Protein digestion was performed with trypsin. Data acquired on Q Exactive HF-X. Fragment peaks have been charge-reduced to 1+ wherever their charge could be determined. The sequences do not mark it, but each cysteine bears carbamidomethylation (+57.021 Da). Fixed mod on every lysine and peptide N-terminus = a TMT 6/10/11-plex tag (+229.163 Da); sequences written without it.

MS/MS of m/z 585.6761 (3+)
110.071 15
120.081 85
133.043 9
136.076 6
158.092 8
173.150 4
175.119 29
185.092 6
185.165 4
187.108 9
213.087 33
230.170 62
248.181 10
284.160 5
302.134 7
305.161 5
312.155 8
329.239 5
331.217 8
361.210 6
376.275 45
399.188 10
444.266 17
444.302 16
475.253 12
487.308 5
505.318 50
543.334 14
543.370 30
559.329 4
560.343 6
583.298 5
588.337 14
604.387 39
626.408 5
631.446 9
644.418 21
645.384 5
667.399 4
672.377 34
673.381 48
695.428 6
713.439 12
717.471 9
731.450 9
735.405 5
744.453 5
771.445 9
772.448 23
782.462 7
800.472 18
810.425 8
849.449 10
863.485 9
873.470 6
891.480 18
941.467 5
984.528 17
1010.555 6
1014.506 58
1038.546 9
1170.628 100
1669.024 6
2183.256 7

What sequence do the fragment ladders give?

The neutral mass of the precursor (m/z 585.6761, 3+) is 1754.006 Da.

Beginning at water plus a proton (19.018), read the y ions from the C-terminus:
y1 376.275: +357.257 = K(+229.16)
y2 505.318: +129.043 = E
y3 604.387: +99.069 = V
y4 717.471: +113.084 = L/I
Subtracting the last y ion from MH+: 1037.54 = a gap (residues unknown)

For the b series, read from the N-terminus and start from a proton (1.007):
b1 331.217: +330.210 = T with the terminal +229.16
b2 444.302: +113.085 = L/I
b3 543.370: +99.068 = V
b4 644.418: +101.048 = T
b5 731.450: +87.032 = S
b6 891.480: +160.030 = C(+57.02)
b7 1038.546: +147.066 = F

The peptide comes out as TLVTSCFLVEK, calculated mass 1754.005 Da. Caveat: nothing in these steps tells L from I.

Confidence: very high, 99%
Interpreted peaks: 120.081 -> Imm-F | 133.043 -> Imm-C(cam) | 230.170 -> intact tag | 331.217 -> b1 | 376.275 -> y1 | 444.302 -> b2 | 487.308 -> y2-H2O | 505.318 -> y2 | 543.370 -> b3 | 604.387 -> y3 | 626.408 -> b4-H2O | 644.418 -> b4 | 713.439 -> b5-H2O | 717.471 -> y4 | 731.450 -> b5 | 863.485 -> a6 | 873.470 -> b6-H2O | 891.480 -> b6 | 1010.555 -> a7 | 1038.546 -> b7